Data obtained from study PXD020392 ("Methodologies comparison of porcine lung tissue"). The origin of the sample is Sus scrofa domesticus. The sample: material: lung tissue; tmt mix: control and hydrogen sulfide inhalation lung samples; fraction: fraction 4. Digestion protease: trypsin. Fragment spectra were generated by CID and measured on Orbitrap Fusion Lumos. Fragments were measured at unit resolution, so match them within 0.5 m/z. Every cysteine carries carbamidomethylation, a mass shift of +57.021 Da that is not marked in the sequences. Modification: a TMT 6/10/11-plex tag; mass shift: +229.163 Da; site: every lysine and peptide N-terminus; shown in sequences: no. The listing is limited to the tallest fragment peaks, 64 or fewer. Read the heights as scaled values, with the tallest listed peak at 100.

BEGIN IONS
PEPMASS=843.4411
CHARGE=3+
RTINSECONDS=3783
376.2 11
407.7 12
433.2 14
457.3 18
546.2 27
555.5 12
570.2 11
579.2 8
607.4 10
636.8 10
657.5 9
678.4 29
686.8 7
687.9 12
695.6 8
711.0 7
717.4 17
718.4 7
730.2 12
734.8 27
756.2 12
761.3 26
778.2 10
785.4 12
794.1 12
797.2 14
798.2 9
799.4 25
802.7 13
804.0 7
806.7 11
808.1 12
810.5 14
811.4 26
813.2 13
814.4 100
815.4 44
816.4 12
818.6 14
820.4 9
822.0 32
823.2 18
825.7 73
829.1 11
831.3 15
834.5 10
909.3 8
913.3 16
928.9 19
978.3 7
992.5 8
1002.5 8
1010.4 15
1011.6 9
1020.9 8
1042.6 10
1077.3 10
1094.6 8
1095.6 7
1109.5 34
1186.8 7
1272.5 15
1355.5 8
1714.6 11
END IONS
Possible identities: {"TNEYGDTVYTIEVPFHGK": "very strong"}
Modifications: only the fixed ones
Chemical formula: C110[13C]8H176N24[15N]2O35
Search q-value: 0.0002
Measured neutral mass: 2527.301 Da
Peak assignments:
m/z 376.2: y1
m/z 407.7: y5^2
m/z 433.2: y2
m/z 457.3: y6^2
m/z 570.2: y3
m/z 579.2: y13^3
m/z 636.8: b9^2
m/z 678.4: b10-H2O^2
m/z 695.6: y16^3
m/z 717.4: y4
m/z 718.4: y4 13C
m/z 734.8: b11-H2O^2
m/z 799.4: b12-H2O^2
m/z 810.5: y12^2
m/z 814.4: y5
m/z 815.4: y5 13C
m/z 909.3: b6
m/z 913.3: y6
m/z 978.3: y15^2
m/z 992.5: b7-H2O
m/z 1010.4: b7
m/z 1011.6: b7 13C
m/z 1042.6: y7 or y16^2
m/z 1077.3: b17^2
m/z 1109.5: b8
m/z 1272.5: b9
m/z 1355.5: b10-H2O
m/z 1714.6: b13